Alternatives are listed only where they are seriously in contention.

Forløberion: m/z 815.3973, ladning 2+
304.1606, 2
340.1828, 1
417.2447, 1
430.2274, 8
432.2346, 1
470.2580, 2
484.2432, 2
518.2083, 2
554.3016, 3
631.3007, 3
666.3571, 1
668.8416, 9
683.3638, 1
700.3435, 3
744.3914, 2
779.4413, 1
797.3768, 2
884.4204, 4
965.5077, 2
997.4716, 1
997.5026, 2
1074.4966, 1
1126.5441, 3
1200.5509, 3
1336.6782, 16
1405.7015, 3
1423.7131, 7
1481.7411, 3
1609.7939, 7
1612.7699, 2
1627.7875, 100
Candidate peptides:
- TETDAFGEIHVPADK	90%
Modified residues: none | Explained intensity: 10% | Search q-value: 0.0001 | Protein: Fumarate hydratase, mitochondrial (FUM1, P08417) | Order not fixed by the main ion series: T1-E2, T3-A5, G7-E8, H10-V11, P12-K15
Fragment matches: 430.2274: y(4), 700.3435: y(13)^2, 1200.5509: b(11), 518.2083: b(5), 965.5077: y(9), 666.3571: y(6), 779.4413: y(7)
Likely co-fragmented peptide: FGSPIELSDQHIER/2 at m/z 814.41, with 304.1606: y(2), 417.2447: y(3), 554.3016: y(4), 744.3914: b(7), 884.4204: y(7), 997.5026: y(8), 1126.5441: y(9), 1336.6782: y(11), 1423.7131: y(12)

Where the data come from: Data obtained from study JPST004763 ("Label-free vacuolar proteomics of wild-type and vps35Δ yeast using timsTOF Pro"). The sample was prepared from Saccharomyces cerevisiae. Experimental condition: strain: BY4741; material: isolated vacuoles; genotype: vps35 deletion; time: stationary phase. Peptides were produced with trypsin as the protease. Analysis was carried out on timsTOF Pro.